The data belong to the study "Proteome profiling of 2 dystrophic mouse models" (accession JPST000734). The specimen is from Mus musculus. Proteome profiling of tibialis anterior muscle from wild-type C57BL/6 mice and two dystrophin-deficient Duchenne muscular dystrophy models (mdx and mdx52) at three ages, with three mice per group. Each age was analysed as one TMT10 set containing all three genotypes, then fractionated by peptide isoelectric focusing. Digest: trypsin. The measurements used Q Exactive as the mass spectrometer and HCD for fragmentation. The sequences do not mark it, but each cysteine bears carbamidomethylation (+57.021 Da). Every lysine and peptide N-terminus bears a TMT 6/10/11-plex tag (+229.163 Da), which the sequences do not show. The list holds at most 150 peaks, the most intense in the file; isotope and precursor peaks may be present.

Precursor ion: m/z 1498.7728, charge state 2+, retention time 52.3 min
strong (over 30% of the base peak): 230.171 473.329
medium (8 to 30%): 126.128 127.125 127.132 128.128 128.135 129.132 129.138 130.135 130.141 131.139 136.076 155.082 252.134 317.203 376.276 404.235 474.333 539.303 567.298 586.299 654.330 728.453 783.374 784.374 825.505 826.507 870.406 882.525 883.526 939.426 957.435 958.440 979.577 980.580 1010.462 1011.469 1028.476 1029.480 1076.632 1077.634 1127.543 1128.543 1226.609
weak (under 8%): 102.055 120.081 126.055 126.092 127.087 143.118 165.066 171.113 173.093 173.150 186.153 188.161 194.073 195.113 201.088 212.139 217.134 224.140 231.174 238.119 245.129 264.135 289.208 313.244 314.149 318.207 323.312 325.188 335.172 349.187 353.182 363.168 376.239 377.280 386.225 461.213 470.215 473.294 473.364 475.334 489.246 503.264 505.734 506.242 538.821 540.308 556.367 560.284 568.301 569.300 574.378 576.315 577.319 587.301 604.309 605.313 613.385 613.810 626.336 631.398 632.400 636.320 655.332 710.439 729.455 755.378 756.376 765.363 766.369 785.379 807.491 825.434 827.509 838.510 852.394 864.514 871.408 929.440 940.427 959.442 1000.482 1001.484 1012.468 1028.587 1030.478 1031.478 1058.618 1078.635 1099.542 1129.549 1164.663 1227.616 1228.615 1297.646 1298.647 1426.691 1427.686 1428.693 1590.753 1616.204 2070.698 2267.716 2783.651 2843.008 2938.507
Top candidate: SSYSESSAVVAEYPFSPPGPPGTPK (confidence 99%)
Calculated mass: 2995.5221 Da | Error: +3.0 ppm | Intensity explained: 90% | Backbone bonds with an ion: 21 of 24 | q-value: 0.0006 | Taxon: Mus musculus
What each peak is: 473.33 -> y2; 230.17 -> whole tag; 474.33 -> y2 M+1; 128.13 -> tag reporter; 825.51 -> y6; 128.14 -> tag reporter; 882.53 -> y7; 1076.63 -> y9; 1028.48 -> b8; 130.14 -> tag reporter; 127.13 -> tag reporter; 129.14 -> tag reporter; 1127.54 -> b9; 126.13 -> tag reporter; 129.13 -> tag reporter; 1077.63 -> y9 M+1; 130.14 -> tag reporter; 1029.48 -> b8 M+1; 376.28 -> y1; 826.51 -> y6 M+1; 127.13 -> tag reporter; 957.44 -> b7; 783.37 -> b5; 404.24 -> b2; 567.30 -> b3; 870.41 -> b6; 131.14 -> tag reporter; 979.58 -> y8; 883.53 -> y7 M+1; 654.33 -> b4; 728.45 -> y5; 1128.54 -> b9 M+1; 317.20 -> b1; 784.37 -> b5 M+1; 155.08 -> int(PG); 539.30 -> a3; 939.43 -> b7-H2O; 958.44 -> b7 M+1; 1011.47 -> b8-H2O M+1; 980.58 -> y8 M+1; 1226.61 -> b10; 136.08 -> Imm-Y; 252.13 -> int(PPG); 1010.46 -> b8-H2O; 1078.64 -> y9 M+2; 1030.48 -> b8 M+2; 1227.62 -> b10 M+1; 289.21 -> a1; 217.13 -> int(PF-CO); 655.33 -> b4 M+1; 940.43 -> b7-H2O M+1; 1427.69 -> b12 M+1; 636.32 -> b4-H2O; 376.24 -> a2; 929.44 -> a7; 807.49 -> y6-H2O; 568.30 -> b3 M+1; 1426.69 -> b12; 871.41 -> b6 M+1; 631.40 -> y4; 1129.55 -> b9 M+2; 729.46 -> y5 M+1; 1000.48 -> a8; 574.38 -> y3; 195.11 -> int(PP); 386.23 -> b2-H2O; 503.26 -> int(PPGPPG); 231.17 -> whole tag M+1; 1058.62 -> y9-H2O; 827.51 -> y6 M+2; 864.51 -> y7-H2O; 1001.48 -> a8 M+1; 755.38 -> a5; 632.40 -> y4 M+1; 626.34 -> a4; 1297.65 -> b11; 1099.54 -> a9; 756.38 -> a5 M+1; 785.38 -> b5 M+2; 1228.62 -> b10 M+2; 127.09 -> int(PG-CO); 245.13 -> int(PF); 120.08 -> Imm-F; 349.19 -> int(PPGP); 171.11 -> int(AV); 852.39 -> b6-H2O; 959.44 -> b7 M+2; 1031.48 -> b8 M+3; 318.21 -> b1 M+1; 540.31 -> a3 M+1; 765.36 -> b5-H2O; 475.33 -> y2 M+2; 377.28 -> y1 M+1; 766.37 -> b5-H2O M+1; 556.37 -> y3-H2O; 1428.69 -> b12 M+2; 201.09 -> int(AE); 353.18 -> int(PPGT); 569.30 -> b3 M+2; 710.44 -> y5-H2O; 613.39 -> y4-H2O; 102.06 -> Imm-E; 143.12 -> int(AV-CO); 173.09 -> int(AE-CO); 1012.47 -> b8-H2O M+2